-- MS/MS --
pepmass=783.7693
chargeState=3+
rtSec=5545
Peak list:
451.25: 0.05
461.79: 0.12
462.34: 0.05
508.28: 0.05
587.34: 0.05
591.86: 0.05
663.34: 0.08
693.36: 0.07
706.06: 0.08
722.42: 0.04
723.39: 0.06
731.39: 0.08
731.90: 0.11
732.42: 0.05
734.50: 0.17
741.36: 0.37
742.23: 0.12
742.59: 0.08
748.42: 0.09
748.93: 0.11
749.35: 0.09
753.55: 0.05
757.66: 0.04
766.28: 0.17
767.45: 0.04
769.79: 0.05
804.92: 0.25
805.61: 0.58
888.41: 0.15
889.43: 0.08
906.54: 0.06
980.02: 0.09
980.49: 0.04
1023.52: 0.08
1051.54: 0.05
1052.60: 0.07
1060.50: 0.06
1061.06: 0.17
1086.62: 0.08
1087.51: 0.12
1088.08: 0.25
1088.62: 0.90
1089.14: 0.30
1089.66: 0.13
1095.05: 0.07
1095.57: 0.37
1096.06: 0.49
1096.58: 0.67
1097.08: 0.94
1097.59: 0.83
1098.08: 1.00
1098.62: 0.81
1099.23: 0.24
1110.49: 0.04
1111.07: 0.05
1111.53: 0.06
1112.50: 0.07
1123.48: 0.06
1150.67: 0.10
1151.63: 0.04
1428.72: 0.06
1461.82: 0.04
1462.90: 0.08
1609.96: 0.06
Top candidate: [TMTpro]-SFSDFPTIVESIK[TMTpro]DR
Assignment confidence: 90%
Molecular formula: C94[13C]14H171N21[15N]4O32
Cleavages seen: 9 of 14
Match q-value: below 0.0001
Species: Streptomyces formicae
Observed mass: 2348.286 Da
Residues whose order the peaks leave open: F2-D4, P6-T7, S11-I12, K13-D14
Identified fragments:
| m/z | ion |
|---|---|
| 722.42 | y3 |
| 461.79 | y5^2+ |
| 1051.54 | y6 |
| 1150.67 | y7 |
| 1461.82 | y10 |
| 731.90 | y10^2+ |
| 804.92 | y11^2+ |
| 980.02 | y14^2+ |
| 741.36 | b4 |
| 888.41 | b5 |
| 1086.62 | b7 |
| 1088.08 | b14^2+ |
| 723.39 | b4-18 |
| 748.93 | b11-18^2+ |
| 742.23 | b4 M+1 |
| 889.43 | b5 M+1 |
| 1151.63 | y7 M+1 |

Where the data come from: The sample is from Streptomyces formicae. Proteins were digested with trypsin. The measurements used Orbitrap Eclipse as the mass spectrometer and CID for fragmentation. Fragment m/z values are accurate only to about 0.5.